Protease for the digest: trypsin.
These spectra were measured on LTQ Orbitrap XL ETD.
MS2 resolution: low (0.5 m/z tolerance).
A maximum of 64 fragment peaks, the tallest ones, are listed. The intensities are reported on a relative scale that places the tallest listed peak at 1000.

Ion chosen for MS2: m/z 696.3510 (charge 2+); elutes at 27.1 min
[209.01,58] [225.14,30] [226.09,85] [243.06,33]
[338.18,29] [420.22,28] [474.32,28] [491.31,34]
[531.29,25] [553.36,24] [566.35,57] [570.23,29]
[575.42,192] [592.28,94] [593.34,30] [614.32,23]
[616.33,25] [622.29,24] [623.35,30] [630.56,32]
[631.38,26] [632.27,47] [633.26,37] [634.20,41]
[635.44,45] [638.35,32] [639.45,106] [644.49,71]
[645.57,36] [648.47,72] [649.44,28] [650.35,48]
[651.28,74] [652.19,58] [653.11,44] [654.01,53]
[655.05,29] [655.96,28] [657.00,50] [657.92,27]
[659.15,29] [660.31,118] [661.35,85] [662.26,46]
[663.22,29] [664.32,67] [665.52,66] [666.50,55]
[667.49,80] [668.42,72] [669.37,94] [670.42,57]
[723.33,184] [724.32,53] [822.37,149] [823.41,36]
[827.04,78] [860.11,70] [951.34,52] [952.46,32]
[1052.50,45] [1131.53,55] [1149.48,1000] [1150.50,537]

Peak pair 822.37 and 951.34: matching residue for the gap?
They sit 128.97 apart, and that matches glutamate (E) (residue mass 129.04).

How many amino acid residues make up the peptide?
Length: 13 residues.

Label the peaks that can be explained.
y(4) 420.22 | y(5) +A 491.31 | y(6) +T 592.28 | y(7) +M 723.33 | y(8) +V 822.37 | y(9) +E 951.34 | y(10) +T 1052.50 | y(11) +P 1149.48 | y(11)^2 575.42 | y(12)^2 +K 639.45 | b(2) +NK 243.06 | b(5) +PTE 570.23 | b(6) +V 669.37 | y(11)-H2O 1131.53 | b(2)-H2O 225.14 | b(2)-NH3 226.09 | b(5)-NH3 553.36 | b(6)-H2O 651.28 | y(6) iso1 593.34 | y(7) iso1 724.32 | y(8) iso1 823.41 | y(9) iso1 952.46 | y(11) iso1 1150.50

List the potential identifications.
NKPTEVMTATGSR
Confidence in the match: 0.99

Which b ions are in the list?
b2, b5 and b6.

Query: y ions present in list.
y4, y5, y6, y7, y8, y9, y10, y11 and y12.